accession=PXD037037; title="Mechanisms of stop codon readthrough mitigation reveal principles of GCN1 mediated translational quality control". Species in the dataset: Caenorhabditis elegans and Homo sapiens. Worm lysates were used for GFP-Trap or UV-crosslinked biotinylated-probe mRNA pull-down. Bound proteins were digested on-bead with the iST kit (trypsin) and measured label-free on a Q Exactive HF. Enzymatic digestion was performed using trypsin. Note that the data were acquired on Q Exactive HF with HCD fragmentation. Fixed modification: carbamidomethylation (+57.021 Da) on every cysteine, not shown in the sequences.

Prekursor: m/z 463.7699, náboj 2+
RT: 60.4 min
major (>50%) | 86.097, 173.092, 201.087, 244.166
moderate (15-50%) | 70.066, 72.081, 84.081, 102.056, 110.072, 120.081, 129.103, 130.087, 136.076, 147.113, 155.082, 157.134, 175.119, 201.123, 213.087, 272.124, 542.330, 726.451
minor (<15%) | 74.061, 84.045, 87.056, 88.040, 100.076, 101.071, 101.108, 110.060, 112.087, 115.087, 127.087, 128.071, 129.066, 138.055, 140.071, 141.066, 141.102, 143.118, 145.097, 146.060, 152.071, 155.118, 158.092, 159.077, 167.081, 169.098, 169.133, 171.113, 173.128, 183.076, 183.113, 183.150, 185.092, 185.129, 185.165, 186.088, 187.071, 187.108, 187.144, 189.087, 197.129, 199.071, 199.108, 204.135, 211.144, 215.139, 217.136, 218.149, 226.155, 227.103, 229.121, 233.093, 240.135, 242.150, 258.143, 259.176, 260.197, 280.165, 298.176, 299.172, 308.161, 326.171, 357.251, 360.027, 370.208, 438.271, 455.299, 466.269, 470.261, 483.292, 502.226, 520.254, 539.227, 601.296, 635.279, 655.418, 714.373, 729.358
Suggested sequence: AEALGQLPK, probability 0.99
Modifications: none
Intensity explained: 53%
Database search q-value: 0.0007
Precursor neutral mass: 925.525 Da
Stretches of unproven order: A1-E2, G5-Q6
Assigned peaks:
- 147.113: y1
- 244.166: y2
- 357.251: y3
- 542.330: y5
- 655.418: y6
- 726.451: y7
- 201.087: b2
- 272.124: b3
- 129.103: y1-18
- 130.087: y1-17
- 226.155: y2-18
- 183.076: b2-18
- 173.092: a2
- 242.150: internal ALG
- 299.172: internal LGQ
- 370.208: internal ALGQ
- 70.066: Imm-P
- 84.045: Imm-E-18
- 84.081: Imm-K-17
- 86.097: Imm-L/I
- 101.071: Imm-Q
- 101.108: Imm-K
- 102.056: Imm-E